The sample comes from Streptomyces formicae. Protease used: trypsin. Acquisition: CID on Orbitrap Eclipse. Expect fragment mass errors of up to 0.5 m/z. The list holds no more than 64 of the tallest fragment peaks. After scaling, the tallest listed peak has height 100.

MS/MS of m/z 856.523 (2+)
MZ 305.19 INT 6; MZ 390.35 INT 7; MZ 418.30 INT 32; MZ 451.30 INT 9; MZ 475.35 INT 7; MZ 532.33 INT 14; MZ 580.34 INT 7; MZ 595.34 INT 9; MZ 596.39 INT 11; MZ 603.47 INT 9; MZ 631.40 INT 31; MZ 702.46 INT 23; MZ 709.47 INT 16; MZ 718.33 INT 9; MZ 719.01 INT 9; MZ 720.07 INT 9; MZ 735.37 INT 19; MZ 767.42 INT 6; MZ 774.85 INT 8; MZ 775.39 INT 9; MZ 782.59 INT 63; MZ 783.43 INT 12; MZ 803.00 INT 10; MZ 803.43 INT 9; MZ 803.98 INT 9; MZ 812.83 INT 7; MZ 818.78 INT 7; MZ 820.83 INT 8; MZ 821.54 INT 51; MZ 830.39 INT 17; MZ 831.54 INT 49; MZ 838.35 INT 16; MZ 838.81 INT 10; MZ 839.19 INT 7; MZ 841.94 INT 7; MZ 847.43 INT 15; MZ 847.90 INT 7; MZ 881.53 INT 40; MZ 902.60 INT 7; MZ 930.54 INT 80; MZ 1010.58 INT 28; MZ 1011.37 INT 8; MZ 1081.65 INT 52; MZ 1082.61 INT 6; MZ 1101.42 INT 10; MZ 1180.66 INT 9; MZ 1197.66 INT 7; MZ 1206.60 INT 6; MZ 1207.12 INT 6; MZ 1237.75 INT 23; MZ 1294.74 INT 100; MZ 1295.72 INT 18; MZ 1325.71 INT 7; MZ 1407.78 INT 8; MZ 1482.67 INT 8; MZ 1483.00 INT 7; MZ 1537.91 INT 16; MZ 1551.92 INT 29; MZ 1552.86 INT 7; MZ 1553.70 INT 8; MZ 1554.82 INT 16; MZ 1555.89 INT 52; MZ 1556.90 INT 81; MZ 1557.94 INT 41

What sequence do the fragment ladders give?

For precursor m/z 856.523 and charge 2+: neutral mass 1711.031 Da.

y ions read from the C-terminal end; the starting point is water plus a proton (19.018):
y? 782.59: +763.57 = an unread stretch
y? 881.53: +98.94 = V
y? 1010.58: +129.05 = E
y? 1081.65: +71.07 = A
y? 1180.66: +99.01 = V
y? 1237.75: +57.09 = G
y? 1294.74: +56.99 = G
Gap from the last y ion to MH+: 417.30 = L/I with the terminal +304.21

b fragments, read from the N-terminus, starting with one proton (1.007):
b1 418.30: +417.29 = L/I with the terminal +304.21
b2 475.35: +57.05 = G
b3 532.33: +56.98 = G
b4 631.40: +99.07 = V
b5 702.46: +71.06 = A
b6 831.54: +129.08 = E
b7 930.54: +99.00 = V
b? 1197.66: +267.12 = an unread stretch
b? 1325.71: +128.05 = Q
b? 1537.91: +212.20 = tentatively D + P, or L/I + V, order unknown
What is left from the last b ion to MH+ less water: 156.12 = R

Reading, N- to C-terminus: (+304.21)-LGGVAEV<gap 267.12>Q<gap 212.20>R (unresolved stretches are given as masses). L stands for leucine or isoleucine, which have the same mass.

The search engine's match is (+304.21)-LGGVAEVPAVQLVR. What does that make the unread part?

267.12 Da is PAV, whose residues add up to 267.158.
212.20 Da is LV, whose residues add up to 212.152.
Its calculated mass is 1711.032 Da, and the precursor gives 1711.031.

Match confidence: 99%
Ions assigned: 390.35 = a1, 418.30 = b1, 475.35 = b2, 532.33 = b3, 596.39 = y5-H2O, 603.47 = a4, 631.40 = b4, 702.46 = b5, 782.59 = y7, 783.43 = y7 isotope, 803.43 = a6, 831.54 = b6, 847.43 = precursor-H2O++, 881.53 = y8, 902.60 = a7, 930.54 = b7, 1010.58 = y9, 1081.65 = y10, 1082.61 = y10 isotope, 1180.66 = y11, 1197.66 = b10, 1237.75 = y12, 1294.74 = y13, 1295.72 = y13 isotope, 1325.71 = b11, 1537.91 = b13